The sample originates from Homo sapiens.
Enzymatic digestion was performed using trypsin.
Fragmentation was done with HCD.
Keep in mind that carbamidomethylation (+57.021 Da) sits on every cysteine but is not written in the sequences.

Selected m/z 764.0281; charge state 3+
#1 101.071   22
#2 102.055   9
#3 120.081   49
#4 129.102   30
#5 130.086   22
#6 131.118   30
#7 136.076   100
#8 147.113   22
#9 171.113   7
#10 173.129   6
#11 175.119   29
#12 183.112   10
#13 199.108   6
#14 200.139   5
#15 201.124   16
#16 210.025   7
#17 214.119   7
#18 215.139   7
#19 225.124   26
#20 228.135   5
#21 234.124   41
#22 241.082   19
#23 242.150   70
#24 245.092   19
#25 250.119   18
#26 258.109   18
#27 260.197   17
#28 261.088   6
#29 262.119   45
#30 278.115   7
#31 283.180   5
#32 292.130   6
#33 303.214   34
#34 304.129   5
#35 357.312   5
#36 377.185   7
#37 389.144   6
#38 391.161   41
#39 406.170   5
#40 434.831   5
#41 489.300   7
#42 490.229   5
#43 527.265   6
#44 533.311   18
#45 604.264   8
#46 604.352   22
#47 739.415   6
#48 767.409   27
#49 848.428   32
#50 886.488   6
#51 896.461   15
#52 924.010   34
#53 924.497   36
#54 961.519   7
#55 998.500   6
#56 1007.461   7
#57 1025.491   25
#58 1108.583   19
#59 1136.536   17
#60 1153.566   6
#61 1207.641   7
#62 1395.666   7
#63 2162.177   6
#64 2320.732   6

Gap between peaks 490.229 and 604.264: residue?
Delta = 114.035; match: asparagine (N) (residue mass 114.043).

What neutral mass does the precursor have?
It is 2289.062 Da, since (m/z − 1.00728) × 3 gives that value.

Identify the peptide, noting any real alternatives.
NFEVNYQELQEEYACLLK (prob. 99%)

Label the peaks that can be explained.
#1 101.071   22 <Q immonium>
#2 102.055   9 <E immonium>
#3 120.081   49 <F immonium>
#4 129.102   30 <y1-H2O+>
#5 130.086   22 <y1-NH3+>
#6 131.118   30 <n/a>
#7 136.076   100 <Y immonium>
#8 147.113   22 <y1+>
#9 171.113   7 <n/a>
#10 173.129   6 <n/a>
#11 175.119   29 <n/a>
#12 183.112   10 <n/a>
#13 199.108   6 <n/a>
#14 200.139   5 <n/a>
#15 201.124   16 <n/a>
#16 210.025   7 <n/a>
#17 214.119   7 <int VN>
#18 215.139   7 <n/a>
#19 225.124   26 <n/a>
#20 228.135   5 <n/a>
#21 234.124   41 <a2+>
#22 241.082   19 <n/a>
#23 242.150   70 <int LQ>
#24 245.092   19 <b2-NH3+>
#25 250.119   18 <int NY-CO>
#26 258.109   18 <int QE>
#27 260.197   17 <y2+>
#28 261.088   6 <n/a>
#29 262.119   45 <b2+>
#30 278.115   7 <int NY>
#31 283.180   5 <n/a>
#32 292.130   6 <int YQ>
#33 303.214   34 <n/a>
#34 304.129   5 <n/a>
#35 357.312   5 <n/a>
#36 377.185   7 <int VNY>
#37 389.144   6 <n/a>
#38 391.161   41 <b3+>
#39 406.170   5 <int NYQ>
#40 434.831   5 <n/a>
#41 489.300   7 <n/a>
#42 490.229   5 <b4+>
#43 527.265   6 <n/a>
#44 533.311   18 <y4+>
#45 604.264   8 <b5+>
#46 604.352   22 <y5+>
#47 739.415   6 <n/a>
#48 767.409   27 <y6+>
#49 848.428   32 <n/a>
#50 886.488   6 <n/a>
#51 896.461   15 <y7+>
#52 924.010   34 <n/a>
#53 924.497   36 <n/a>
#54 961.519   7 <n/a>
#55 998.500   6 <n/a>
#56 1007.461   7 <n/a>
#57 1025.491   25 <y8+>
#58 1108.583   19 <n/a>
#59 1136.536   17 <y9-NH3+>
#60 1153.566   6 <y9+>
#61 1207.641   7 <n/a>
#62 1395.666   7 <y11+>
#63 2162.177   6 <n/a>
#64 2320.732   6 <n/a>